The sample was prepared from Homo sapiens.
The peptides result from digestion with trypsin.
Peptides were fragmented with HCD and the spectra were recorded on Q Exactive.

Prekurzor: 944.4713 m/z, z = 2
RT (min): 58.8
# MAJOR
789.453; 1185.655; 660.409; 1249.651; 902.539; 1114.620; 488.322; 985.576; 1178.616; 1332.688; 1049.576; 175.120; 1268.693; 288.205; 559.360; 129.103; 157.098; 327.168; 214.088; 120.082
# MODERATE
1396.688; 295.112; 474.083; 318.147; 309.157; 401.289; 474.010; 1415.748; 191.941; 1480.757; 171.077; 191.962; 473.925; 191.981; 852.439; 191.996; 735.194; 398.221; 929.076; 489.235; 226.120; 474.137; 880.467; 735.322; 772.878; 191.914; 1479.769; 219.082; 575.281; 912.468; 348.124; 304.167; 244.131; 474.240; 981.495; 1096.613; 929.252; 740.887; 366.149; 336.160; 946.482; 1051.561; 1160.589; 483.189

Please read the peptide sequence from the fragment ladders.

The precursor's neutral mass is 1886.928 Da, given m/z 944.4713 and charge 2+.

y series, C-terminal residue first, counted from water plus a proton (19.018):
y1 175.120: +156.102 = R
y2 288.205: +113.085 = L/I
y3 401.289: +113.084 = L/I
y4 488.322: +87.033 = S
y5 559.360: +71.038 = A
y6 660.409: +101.049 = T
y7 789.453: +129.044 = E
y8 902.539: +113.086 = L/I
y9 1049.576: +147.037 = M(+15.99)
y10 1178.616: +129.040 = E
y11 1249.651: +71.035 = A
y12 1396.688: +147.037 = M(+15.99)
Taking the last y ion from MH+ leaves 491.25 = a stretch of undetermined residues

b ions read from the N-terminal end; the starting point is a proton (1.007):
b(n) 157.098: +156.091 = maybe R, or G + V; order not shown
b(n) 244.131: +87.033 = S

Given the precursor mass, the b ion at 244.131 and the y ion at 1396.688 break bonds that are 248.12 apart: maybe F + T; order not shown

These singly charged ions give only part of the sequence: <gap 156.091>S<gap 248.12>M[+15.9949]AEM[+15.9949]LETASLLR. Read L as L or I.

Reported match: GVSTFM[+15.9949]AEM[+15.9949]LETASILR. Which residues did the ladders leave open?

- GV: calculated 156.090, observed 156.091
- TF: calculated 248.116, observed 248.12
Peptide mass: 1886.912 Da (calculated).

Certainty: 99%
Peak assignments: 175.120 (y1) | 288.205 (y2) | 401.289 (y3) | 488.322 (y4) | 559.360 (y5) | 660.409 (y6) | 789.453 (y7) | 902.539 (y8) | 1049.576 (y9) | 1178.616 (y10) | 1249.651 (y11) | 1396.688 (y12) | 157.098 (b2) | 244.131 (b3) | 985.576 (y9-CH4SO) | 1114.620 (y10-CH4SO) | 1185.655 (y11-CH4SO) | 1332.688 (y12-CH4SO) | 1479.769 (y13-CH4SO) | 226.120 (b3-H2O) | 327.168 (b4-H2O) | 474.240 (b5-H2O) | 129.103 (a2) | 912.468 (parent-CH4SO^2) | 219.082 (int M[+15.9949]A) | 295.112 (int FM[+15.9949]) | 318.147 (int STF-H2O) | 336.160 (int STF) | 348.124 (int M[+15.9949]AE) | 366.149 (int FM[+15.9949]A) | 120.082 (imm(F))